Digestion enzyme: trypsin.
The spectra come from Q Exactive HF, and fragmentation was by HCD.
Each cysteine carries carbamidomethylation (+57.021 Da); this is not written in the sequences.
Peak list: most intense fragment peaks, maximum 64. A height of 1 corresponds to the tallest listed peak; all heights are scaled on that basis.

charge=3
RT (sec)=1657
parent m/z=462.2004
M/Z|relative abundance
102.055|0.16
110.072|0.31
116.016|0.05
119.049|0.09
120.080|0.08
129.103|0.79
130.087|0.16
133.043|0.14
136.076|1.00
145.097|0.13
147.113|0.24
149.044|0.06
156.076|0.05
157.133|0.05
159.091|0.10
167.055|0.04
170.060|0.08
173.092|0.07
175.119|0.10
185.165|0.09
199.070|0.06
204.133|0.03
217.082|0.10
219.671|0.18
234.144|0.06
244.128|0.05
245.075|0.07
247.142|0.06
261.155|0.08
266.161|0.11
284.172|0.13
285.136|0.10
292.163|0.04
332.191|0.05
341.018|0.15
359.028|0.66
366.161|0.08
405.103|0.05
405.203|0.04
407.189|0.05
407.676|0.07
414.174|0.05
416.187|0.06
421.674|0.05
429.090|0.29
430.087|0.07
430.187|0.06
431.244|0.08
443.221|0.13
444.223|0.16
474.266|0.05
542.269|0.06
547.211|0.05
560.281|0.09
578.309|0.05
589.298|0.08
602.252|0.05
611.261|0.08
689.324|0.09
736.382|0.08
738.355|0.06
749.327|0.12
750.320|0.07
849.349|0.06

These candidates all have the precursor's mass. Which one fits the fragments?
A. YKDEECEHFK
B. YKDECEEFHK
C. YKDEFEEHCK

Option B. A count of matched b and y ions gives 8 for A, 10 for B and 6 for C.

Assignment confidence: high
Marked peaks: 147.113 -> y1; 284.172 -> y2; 431.244 -> y3; 560.281 -> y4; 689.324 -> y5; 849.349 -> y6; 547.211 -> y8^2; 611.261 -> y9^2; 292.163 -> b2; 407.189 -> b3; 129.103 -> y1-18; 130.087 -> y1-17; 266.161 -> y2-18; 542.269 -> y4-18; 602.252 -> y9-18^2; 405.103 -> int DEC; 414.174 -> int EFH; 102.055 -> E immonium; 110.072 -> H immonium; 120.080 -> F immonium; 133.043 -> C(cam) immonium; 136.076 -> Y immonium